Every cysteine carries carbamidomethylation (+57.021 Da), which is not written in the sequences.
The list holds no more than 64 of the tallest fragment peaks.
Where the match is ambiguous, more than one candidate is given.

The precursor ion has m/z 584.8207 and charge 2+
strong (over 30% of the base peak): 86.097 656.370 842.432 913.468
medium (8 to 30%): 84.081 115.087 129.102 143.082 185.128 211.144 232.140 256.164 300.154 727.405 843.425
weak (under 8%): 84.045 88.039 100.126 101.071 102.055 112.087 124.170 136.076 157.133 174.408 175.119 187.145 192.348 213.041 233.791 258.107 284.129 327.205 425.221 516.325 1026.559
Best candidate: AALADAPVVEGR
Assignment confidence: very high, 99%
Molecular formula: C50H85N15O17 | Calculated monoisotopic mass: 1167.6248 Da | Protein match: UDP-N-acetylmuramyl-tripeptide synthetase (murE, E6MGL1) | Order not fixed by the main ion series: P7-E10
Peak identities: 86.097 imm(L/I) | 656.370 y6 | 842.432 y8 | 913.468 y9 | 256.164 b3 | 727.405 y7 | 143.082 b2 | 185.128 int AL | 300.154 int LAD | 115.087 a2 | 232.140 y2 | 102.055 imm(E) | 1026.559 y10 | 157.133 int AL-CO | 175.119 y1 | 258.107 int ADA | 84.045 imm(E-H2O) | 88.039 imm(D) | 327.205 b4 | 112.087 imm(R-NH3)

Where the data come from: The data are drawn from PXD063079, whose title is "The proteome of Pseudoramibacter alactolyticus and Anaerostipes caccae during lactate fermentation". Species listed for the study: Anaerostipes caccae and Pseudoramibacter alactolyticus. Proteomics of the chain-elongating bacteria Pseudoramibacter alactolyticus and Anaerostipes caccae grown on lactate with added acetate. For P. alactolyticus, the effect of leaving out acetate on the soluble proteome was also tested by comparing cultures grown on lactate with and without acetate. Conditions of this sample: material: cells; time: mid-exponential phase. Proteins were proteolysed with trypsin. The instrument was Q Exactive, and the fragmentation method was HCD.